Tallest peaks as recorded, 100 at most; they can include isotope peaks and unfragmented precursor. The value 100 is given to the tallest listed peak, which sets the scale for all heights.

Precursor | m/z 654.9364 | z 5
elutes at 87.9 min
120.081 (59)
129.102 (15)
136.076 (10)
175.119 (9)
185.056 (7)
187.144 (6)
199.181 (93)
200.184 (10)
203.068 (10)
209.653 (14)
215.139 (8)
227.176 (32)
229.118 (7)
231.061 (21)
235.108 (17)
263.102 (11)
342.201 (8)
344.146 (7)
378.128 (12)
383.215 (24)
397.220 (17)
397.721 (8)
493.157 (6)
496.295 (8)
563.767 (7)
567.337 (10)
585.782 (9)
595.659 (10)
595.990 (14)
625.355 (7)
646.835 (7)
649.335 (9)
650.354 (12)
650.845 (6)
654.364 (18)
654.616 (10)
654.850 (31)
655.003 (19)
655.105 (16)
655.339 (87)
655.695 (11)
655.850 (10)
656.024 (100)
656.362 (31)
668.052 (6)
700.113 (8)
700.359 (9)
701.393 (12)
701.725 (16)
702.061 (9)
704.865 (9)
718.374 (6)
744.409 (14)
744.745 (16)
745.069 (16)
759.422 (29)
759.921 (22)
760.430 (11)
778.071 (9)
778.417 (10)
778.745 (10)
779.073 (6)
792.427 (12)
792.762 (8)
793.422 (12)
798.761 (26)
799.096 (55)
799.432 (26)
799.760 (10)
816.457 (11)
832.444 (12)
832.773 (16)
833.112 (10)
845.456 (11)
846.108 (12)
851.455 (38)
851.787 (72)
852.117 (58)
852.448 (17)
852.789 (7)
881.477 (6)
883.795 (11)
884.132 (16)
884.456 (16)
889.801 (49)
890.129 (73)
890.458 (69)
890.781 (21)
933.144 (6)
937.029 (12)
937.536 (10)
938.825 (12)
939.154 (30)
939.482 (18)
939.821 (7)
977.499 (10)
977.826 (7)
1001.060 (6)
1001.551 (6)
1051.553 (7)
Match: LLDDFDGTYETQGGKIPIRWTAPEAIAHR (0.99)
Mods: none
Monoisotopic mass: 3269.6469 Da
Error: -0.4 ppm
Backbone bonds with an ion: 17 of 28
Neutral mass: 3269.646 Da
Order not shown by the fragments: G13-I16, P17-A22, P23-E24, A27-H28
Fragment annotation: y1 = 175.119, y3 = 383.215, y4 = 496.295, y5 = 567.337, y7 = 793.422, y7(2+) = 397.220, y13(2+) = 759.422, y17(2+) = 937.029, y18(2+) = 1001.060, y19(3+) = 701.393, y20(3+) = 744.409, y21(3+) = 798.761, y22(3+) = 832.444, y23(3+) = 851.455, y24(3+) = 889.801, y25(3+) = 938.825, b2 = 227.176, b3 = 342.201, b19-H2O(2+) = 1051.553, a2 = 199.181, int DD-CO = 203.068, int LD = 229.118, int DD = 231.061, int DF-CO = 235.108, int DF = 263.102, int LDD = 344.146, int DDF = 378.128, int DDFD = 493.157, imm. F = 120.081, imm. Y = 136.076, a2 isotope = 200.184, y7(2+) isotope = 397.721, y19(3+) isotope = 701.725, y19(3+) 2nd isotope = 702.061, y20(3+) isotope = 744.745, y13(2+) isotope = 759.921, y13(2+) 2nd isotope = 760.430, y21(3+) isotope = 799.096, y21(3+) 2nd isotope = 799.432, y21(3+) 3rd isotope = 799.760, y22(3+) isotope = 832.773, y22(3+) 2nd isotope = 833.112, y23(3+) isotope = 851.787, y23(3+) 2nd isotope = 852.117, y23(3+) 3rd isotope = 852.448, y24(3+) isotope = 890.129, y24(3+) 2nd isotope = 890.458, y17(2+) isotope = 937.536, y25(3+) isotope = 939.154, y25(3+) 2nd isotope = 939.482, y25(3+) 3rd isotope = 939.821

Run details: Sample source (organism): Homo sapiens. Enzymatic digestion was performed using trypsin. Fragmentation | HCD.